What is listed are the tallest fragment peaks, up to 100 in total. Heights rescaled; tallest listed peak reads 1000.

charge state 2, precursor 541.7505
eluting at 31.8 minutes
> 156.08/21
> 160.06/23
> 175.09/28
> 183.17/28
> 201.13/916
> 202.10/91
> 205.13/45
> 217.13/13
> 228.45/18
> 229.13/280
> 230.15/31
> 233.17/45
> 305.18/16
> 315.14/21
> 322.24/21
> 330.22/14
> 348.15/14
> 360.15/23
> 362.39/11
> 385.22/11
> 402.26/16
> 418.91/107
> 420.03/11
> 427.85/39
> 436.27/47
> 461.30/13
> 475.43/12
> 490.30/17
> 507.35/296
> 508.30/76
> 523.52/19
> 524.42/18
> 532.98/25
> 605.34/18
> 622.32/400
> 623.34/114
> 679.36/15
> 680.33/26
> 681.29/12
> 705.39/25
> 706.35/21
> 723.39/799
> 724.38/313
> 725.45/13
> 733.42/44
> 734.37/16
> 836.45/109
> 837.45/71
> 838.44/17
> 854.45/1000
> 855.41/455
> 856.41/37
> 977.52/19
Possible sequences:
* DIMTDANFR (0.99)
Formula: C45H71N13O16S
Monoisotopic mass: 1081.4862 Da
Bond coverage: 7 of 8
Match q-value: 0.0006
Observed mass: 1081.486 Da
Ion assignments: y1+ = 175.09; a2+ = 201.13; b2+ = 229.13; y2+ = 322.24; b3+ = 360.15; y7-H2O++ = 418.91; y7++ = 427.85; y3+ = 436.27; y4+ = 507.35; y4+ M+1 = 508.30; precursor-H2O++ = 532.98; y5+ = 622.32; y5+ M+1 = 623.34; y6-H2O+ = 705.39; y6+ = 723.39; y6+ M+1 = 724.38; a7+ = 733.42; y7-H2O+ = 836.45; y7+ = 854.45; y7+ M+1 = 855.41

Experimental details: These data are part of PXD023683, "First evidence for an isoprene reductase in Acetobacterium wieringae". An anaerobic enrichment culture dominated by Acetobacterium wieringae (with a minor Comamonas sp.) was grown on H2/bicarbonate with or without isoprene to find proteins involved in isoprene reduction to methylbutene. Label-free comparative metaproteomics of replicate cultures from both conditions was combined with metagenome-assembled genomes. Pooled cell aggregates bead-beaten, 30 kDa filter washed, FASP with DTT/iodoacetamide and trypsin; nanoLC C18 30 min gradient, Orbitrap Fusion Lumos positive ESI data-dependent acquisition, label-free. Recorded for this sample: organism: enrichment culture (Acetobacterium wieringae and Comamonas sp.); material: cells; medium: H2/bicarbonate minimal medium; treatment: isoprene; time: 10 days. Digestion protease: trypsin. Run on Orbitrap Fusion Lumos, fragmented with HCD. Expect fragment mass errors of up to 0.5 m/z.